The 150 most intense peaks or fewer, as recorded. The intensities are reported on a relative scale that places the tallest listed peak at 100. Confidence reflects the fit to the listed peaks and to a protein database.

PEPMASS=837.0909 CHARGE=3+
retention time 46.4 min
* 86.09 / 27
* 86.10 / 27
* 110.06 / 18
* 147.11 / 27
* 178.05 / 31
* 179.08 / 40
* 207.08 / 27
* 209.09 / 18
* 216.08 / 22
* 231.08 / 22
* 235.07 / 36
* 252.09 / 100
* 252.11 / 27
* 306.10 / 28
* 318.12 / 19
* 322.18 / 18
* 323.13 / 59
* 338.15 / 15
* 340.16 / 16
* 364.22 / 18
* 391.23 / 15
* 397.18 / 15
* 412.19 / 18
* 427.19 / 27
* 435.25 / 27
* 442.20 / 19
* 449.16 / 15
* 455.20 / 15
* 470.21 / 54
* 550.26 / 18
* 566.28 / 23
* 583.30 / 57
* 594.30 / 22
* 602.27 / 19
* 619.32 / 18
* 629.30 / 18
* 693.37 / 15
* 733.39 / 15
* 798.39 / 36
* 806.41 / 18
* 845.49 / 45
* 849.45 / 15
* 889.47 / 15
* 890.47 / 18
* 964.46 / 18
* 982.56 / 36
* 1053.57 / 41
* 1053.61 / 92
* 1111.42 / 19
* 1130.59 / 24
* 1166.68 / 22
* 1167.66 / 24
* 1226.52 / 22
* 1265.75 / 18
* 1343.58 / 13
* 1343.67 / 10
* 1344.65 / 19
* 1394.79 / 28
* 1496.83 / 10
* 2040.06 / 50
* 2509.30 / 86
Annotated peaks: 147.11 y1 +K, 619.32 y5, 845.49 y7 +LL, 982.56 y8 +H, 1053.61 y9 +A, 1166.68 y10 +I, 1265.75 y11 +V, 1394.79 y12 +E, 806.41 y14(2+) +DT, 2040.06 y18, 252.09 b2 +[+57.0215]-GH, 323.13 b3 +A, 470.21 b4 +F, 583.30 b5 +L, 798.39 b7 +SQ, 1343.58 b12, 889.47 b16(2+), 602.27 y5-NH3, 306.10 b3-NH3, 566.28 b5-NH3, 1226.52 b11-H2O, 442.20 a4, 964.46 y17(2+) or y8-H2O, 86.10 imm. L/I, 110.06 imm. H
Top candidate: [+57.0215]-GHAFLSQTDTEVIAHLLEETLK - 0.70 or GH[+57.0215]AFLSQTDTEVIAHLLEETLK - 0.05

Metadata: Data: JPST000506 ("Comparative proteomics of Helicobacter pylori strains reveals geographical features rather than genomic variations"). The sample: organism: Helicobacter pylori. The digest was prepared with trypsin. Fragment tolerance: 0.5 m/z.